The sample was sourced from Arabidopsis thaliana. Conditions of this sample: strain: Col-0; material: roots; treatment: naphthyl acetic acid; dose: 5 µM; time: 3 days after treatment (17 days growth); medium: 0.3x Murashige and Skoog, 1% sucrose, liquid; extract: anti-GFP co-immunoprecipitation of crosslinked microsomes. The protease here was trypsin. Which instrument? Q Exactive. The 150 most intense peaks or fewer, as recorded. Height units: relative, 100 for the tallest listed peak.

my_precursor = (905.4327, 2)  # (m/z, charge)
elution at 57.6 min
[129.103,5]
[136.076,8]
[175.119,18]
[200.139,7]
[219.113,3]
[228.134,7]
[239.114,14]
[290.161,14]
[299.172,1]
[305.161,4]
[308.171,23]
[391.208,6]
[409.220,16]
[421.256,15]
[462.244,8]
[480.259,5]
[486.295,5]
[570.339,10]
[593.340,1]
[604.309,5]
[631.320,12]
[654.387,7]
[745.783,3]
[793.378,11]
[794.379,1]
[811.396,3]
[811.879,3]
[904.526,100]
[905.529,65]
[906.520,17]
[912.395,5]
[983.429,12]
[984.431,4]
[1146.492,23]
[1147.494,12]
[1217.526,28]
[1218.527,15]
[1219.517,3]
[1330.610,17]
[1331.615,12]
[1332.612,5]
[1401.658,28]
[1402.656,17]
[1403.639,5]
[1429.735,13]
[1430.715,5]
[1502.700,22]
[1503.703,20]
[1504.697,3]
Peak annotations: Imm-Y at 136.076, y1 at 175.119, HT internal at 239.114, b3-18 at 290.161, b3 at 308.171, b4-18 at 391.208, b4 at 409.220, b5-18 at 462.244, b5 at 480.259, b6 at 593.340, y14-17(2+) at 811.879, y7 at 912.395, y8 at 983.429, y8 M+1 at 984.431, y9 at 1146.492, y9 M+1 at 1147.494, y10 at 1217.526, y10 M+1 at 1218.527, y11 at 1330.610, y11 M+1 at 1331.615, y11 M+2 at 1332.612, b13 at 1401.658, b13 M+1 at 1402.656, y13 at 1502.700, y13 M+1 at 1503.703, y13 M+2 at 1504.697
Plausible peptides:
* AVHTALAYAMNEEFSR, high, 99%
Mods: none
Molecular formula: C79H120N22O25S
Monoisotopic mass: 1808.8516 Da
Cleavages seen: 9 of 15
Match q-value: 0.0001
From protein: Vesicle-associated membrane protein 711 (VAMP711, O49377)
Organism: Arabidopsis thaliana
Precursor neutral mass: 1808.851 Da
Residues whose order the peaks leave open: A1-H3, M10-E13, F14-S15